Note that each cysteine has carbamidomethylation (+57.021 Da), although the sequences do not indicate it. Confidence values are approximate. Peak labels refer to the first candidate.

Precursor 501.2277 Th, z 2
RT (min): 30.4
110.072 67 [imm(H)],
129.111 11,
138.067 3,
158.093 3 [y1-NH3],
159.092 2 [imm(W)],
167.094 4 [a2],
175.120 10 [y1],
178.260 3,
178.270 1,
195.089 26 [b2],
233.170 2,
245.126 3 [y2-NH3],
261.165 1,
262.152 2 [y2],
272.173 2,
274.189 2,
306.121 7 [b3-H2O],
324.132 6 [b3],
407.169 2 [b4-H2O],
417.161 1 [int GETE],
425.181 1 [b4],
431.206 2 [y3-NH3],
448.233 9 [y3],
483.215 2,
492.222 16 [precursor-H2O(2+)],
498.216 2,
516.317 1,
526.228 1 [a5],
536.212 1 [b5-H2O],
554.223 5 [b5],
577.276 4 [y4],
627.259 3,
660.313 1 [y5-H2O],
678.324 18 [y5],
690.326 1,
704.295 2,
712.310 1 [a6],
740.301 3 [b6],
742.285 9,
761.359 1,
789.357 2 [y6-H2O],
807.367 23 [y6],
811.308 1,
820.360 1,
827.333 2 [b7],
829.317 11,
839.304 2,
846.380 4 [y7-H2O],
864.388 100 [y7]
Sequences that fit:
  HGETEWSR [0.99]
PTMs: none | Formula: C42H60N14O15 | Theoretical neutral mass: 1000.4363 Da | Precursor error: +4.6 ppm | Explained intensity: 84% | Cleavages seen: 7 of 7 | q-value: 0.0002 | Source protein: Probable phosphoglycerate mutase protein (RHE_CH00893, Q2KBT2) | Protein's organism: Rhizobium etli | Order not fixed by the main ion series: none

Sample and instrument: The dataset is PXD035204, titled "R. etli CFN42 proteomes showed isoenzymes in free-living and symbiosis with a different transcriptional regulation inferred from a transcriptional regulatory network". The sample originates from Rhizobium etli CFN 42. Sample conditions: strain: CFN42; material: bacteroids from root nodules; setting: symbiosis with Phaseolus vulgaris; time: 18 days post-inoculation. Proteolysis was carried out with trypsin. Acquisition details: instrument LTQ, fragmentation HCD.